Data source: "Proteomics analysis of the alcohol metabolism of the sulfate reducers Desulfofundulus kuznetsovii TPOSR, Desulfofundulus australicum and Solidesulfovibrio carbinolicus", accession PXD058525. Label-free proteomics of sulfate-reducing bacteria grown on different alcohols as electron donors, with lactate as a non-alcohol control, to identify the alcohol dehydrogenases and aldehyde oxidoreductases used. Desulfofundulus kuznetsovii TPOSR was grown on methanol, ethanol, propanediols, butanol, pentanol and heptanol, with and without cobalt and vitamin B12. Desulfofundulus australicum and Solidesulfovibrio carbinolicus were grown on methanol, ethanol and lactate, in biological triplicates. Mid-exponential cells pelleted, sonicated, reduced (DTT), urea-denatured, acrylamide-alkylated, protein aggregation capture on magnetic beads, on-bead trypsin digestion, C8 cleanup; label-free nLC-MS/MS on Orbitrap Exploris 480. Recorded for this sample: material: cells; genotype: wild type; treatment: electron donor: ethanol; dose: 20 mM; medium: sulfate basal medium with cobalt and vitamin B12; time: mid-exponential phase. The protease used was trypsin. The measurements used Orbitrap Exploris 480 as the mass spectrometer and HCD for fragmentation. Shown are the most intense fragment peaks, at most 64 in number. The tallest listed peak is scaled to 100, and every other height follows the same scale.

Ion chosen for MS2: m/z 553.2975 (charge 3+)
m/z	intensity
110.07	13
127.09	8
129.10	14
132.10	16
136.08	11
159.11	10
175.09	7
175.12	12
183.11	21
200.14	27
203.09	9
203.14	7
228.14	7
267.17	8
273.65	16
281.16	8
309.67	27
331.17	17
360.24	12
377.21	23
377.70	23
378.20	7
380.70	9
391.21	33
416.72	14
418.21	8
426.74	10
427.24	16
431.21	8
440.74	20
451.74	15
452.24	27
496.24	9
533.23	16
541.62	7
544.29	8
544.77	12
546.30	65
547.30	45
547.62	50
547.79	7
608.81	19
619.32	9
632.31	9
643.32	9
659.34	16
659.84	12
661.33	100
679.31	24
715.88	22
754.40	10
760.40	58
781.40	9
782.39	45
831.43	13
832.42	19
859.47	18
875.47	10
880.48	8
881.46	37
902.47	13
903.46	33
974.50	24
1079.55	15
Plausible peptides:
1. QVLTHGYVVDGEGRK (confidence 99%)
Modifications: none; Molecular formula: C72H116N22O23; Bonds covered: 8 of 14; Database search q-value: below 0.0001; Protein match: Isoleucine--tRNA ligase (ileS, A0A4P6HQX8); Position in protein: 595-609; Observed mass: 1656.871 Da; Order not fixed by the main ion series: Q1-V2, L3-T4, G6-Y7, G11-E12, G13-K15
Peaks accounted for:
| m/z | ion |
|---|---|
| 110.07 | imm H |
| 129.10 | y1-H2O |
| 136.08 | imm Y |
| 200.14 | a2 |
| 228.14 | b2 |
| 273.65 | y5^2 |
| 281.16 | b5-H2O^2 |
| 309.67 | b6-H2O^2 |
| 331.17 | y6^2 |
| 360.24 | y3 |
| 380.70 | y7^2 |
| 391.21 | b7-H2O^2 |
| 440.74 | b8-H2O^2 |
| 546.30 | y5 |
| 547.30 | precursor-H2O^3 |
| 547.62 | precursor-NH3^3 |
| 547.79 | b10-H2O^2 |
| 608.81 | y11^2 |
| 643.32 | y6-H2O |
| 661.33 | y6 |
| 715.88 | y13^2 |
| 760.40 | y7 |
| 781.40 | b7-H2O |
| 782.39 | b7-NH3 |
| 859.47 | y8 |
| 880.48 | b8-H2O |
| 881.46 | b8-NH3 |
| 1079.55 | y10 |